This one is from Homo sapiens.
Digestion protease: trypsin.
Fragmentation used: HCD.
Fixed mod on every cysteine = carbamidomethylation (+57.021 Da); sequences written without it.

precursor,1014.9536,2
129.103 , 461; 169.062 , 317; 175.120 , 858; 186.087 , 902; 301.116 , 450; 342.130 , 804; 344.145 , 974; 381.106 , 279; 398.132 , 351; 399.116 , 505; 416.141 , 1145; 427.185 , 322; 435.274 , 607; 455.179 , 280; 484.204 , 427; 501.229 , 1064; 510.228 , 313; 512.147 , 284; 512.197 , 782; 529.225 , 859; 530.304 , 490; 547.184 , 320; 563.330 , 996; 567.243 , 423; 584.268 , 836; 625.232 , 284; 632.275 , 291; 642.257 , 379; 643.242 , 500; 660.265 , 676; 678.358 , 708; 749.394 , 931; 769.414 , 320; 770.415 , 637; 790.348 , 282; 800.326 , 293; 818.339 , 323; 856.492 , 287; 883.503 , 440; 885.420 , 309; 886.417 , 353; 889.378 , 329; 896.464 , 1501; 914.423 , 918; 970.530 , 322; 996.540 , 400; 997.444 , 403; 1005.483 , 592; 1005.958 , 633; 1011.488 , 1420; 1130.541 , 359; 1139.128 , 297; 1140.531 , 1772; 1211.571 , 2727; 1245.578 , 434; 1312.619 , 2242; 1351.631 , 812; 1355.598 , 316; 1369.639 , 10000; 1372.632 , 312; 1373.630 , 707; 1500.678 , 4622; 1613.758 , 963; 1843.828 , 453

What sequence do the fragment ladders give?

The precursor ion (m/z 1014.9536, charge 2+) has a neutral mass of 2027.893 Da.

Reading from the C-terminal end, the y series starts at water plus a proton (19.018):
y1 175.120: +156.102 = R
y3 435.274: +260.154 = a gap consistent with F + L/I
y4 563.330: +128.056 = Q
y5 678.358: +115.028 = D
y6 749.394: +71.036 = A
y7 896.464: +147.070 = F
y8 1011.488: +115.024 = D
y9 1140.531: +129.043 = E
y10 1211.571: +71.040 = A
y11 1312.619: +101.048 = T
y12 1369.639: +57.020 = G
y13 1500.678: +131.039 = M
y14 1613.758: +113.080 = L/I
y16 1843.828: +230.070 = possibly D + D
From: last y ion; to: whole peptide (MH+); difference: 185.07 = a gap consistent with A + N, or G + Q

b ladder, read from the N-terminal end, beginning with a proton (1.007):
b2 186.087: +185.080 = a gap consistent with A + N, or G + Q
b3 301.116: +115.029 = possibly D
b4 416.141: +115.025 = D
b5 529.225: +113.084 = L/I
b6 660.265: +131.040 = M
b8 818.339: +158.074 = a gap consistent with A + S, or G + T
b9 889.378: +71.039 = A

Sequence with mass gaps: [185.080][115.029]DLMGTAEDFADQ[260.154]R. Read L as L or I.

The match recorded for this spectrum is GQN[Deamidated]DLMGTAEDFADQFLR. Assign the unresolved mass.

GQ accounts for the 185.080 gap (calc. 185.080).
N[Deamidated] accounts for the 115.029 gap (calc. 115.027).
FL accounts for the 260.154 gap (calc. 260.152).
Peptide mass: 2027.889 Da (calculated).

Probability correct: 98%
Labelled peaks: 169.062: b2-NH3 | 175.120: y1 | 186.087: b2 | 301.116: b3 | 344.145: int N[Deamidated]DL | 398.132: b4-H2O | 399.116: b4-NH3 | 416.141: b4 | 435.274: y3 | 501.229: a5 | 512.197: b5-NH3 | 529.225: b5 | 563.330: y4 | 632.275: a6 | 642.257: b6-H2O | 643.242: b6-NH3 | 660.265: b6 | 678.358: y5 | 749.394: y6 | 800.326: b8-H2O | 818.339: b8 | 889.378: b9 | 896.464: y7 | 1011.488: y8 | 1140.531: y9 | 1211.571: y10 | 1312.619: y11 | 1351.631: y12-H2O | 1369.639: y12 | 1500.678: y13 | 1613.758: y14 | 1843.828: y16